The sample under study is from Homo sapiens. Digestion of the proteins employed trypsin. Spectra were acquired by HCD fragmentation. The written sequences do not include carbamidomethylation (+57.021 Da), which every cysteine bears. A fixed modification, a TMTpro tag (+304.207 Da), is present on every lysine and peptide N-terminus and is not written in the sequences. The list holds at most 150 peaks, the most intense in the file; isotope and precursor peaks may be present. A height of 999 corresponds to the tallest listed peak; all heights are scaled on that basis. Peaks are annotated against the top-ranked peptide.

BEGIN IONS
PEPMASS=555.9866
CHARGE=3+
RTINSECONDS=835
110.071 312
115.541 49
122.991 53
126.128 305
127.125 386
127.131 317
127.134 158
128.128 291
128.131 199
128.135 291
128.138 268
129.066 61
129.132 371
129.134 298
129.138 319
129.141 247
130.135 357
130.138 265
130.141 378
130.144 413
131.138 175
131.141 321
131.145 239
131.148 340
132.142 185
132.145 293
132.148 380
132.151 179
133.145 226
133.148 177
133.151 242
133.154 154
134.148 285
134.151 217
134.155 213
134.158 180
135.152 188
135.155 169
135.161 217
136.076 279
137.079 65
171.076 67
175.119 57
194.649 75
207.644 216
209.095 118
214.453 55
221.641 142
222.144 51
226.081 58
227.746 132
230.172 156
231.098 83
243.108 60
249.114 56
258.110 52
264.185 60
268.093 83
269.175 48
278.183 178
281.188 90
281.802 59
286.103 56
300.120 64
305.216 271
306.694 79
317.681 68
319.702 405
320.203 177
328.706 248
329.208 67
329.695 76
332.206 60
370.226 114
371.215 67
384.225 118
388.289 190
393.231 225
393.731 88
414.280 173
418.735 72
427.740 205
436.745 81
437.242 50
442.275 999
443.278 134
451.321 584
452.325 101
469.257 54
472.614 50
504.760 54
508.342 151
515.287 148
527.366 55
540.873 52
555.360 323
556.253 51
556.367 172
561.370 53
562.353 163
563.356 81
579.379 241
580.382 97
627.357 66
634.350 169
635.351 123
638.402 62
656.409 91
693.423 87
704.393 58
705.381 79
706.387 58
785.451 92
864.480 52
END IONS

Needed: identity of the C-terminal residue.
K = lysine.

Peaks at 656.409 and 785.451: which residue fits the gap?
Gap 129.042: glutamate (E), residue mass 129.043.

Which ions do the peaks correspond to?
451.321 y1 +K; 579.379 y2 +Q; 693.423 y3 +N; 442.275 b1 +H; 221.641 b1^2; 278.183 b2^2 +L; 656.409 b3 +T; 328.706 b3^2; 785.451 b4 +E; 393.231 b4^2; 436.745 b5^2 +S; 561.370 y2-18; 562.353 y2-17; 864.480 y5-17; 269.175 b2-18^2; 638.402 b3-18; 319.702 b3-18^2; 384.225 b4-18^2; 427.740 b5-18^2; 414.280 a1; 527.366 a2; 231.098 int TE; 243.108 int NQ; 110.071 immonium H; 305.216 cleaved tag; 126.128 tag reporter; 127.125 tag reporter; 127.131 tag reporter; 127.134 tag reporter; 128.128 tag reporter; 128.131 tag reporter; 128.135 tag reporter; 128.138 tag reporter; 129.132 tag reporter; 129.134 tag reporter; 129.138 tag reporter; 129.141 tag reporter; 130.135 tag reporter; 130.138 tag reporter; 130.141 tag reporter; 130.144 tag reporter; 131.138 tag reporter; 131.141 tag reporter; 131.145 tag reporter; 131.148 tag reporter; 132.142 tag reporter; 132.145 tag reporter; 132.148 tag reporter; 132.151 tag reporter; 133.145 tag reporter; 133.148 tag reporter; 133.151 tag reporter; 133.154 tag reporter; 134.148 tag reporter; 134.151 tag reporter; 134.155 tag reporter; 134.158 tag reporter; 135.152 tag reporter; 135.155 tag reporter; 135.161 tag reporter; 222.144 b1^2 13C; 320.203 b3-18^2 13C; 329.208 b3^2 13C; 393.731 b4^2 13C; 437.242 b5^2 13C; 443.278 b1 13C; 452.325 y1 13C; 563.356 y2-17 13C; 580.382 y2 13C

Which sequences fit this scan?
1) HLTESTNQK (prob. 0.99)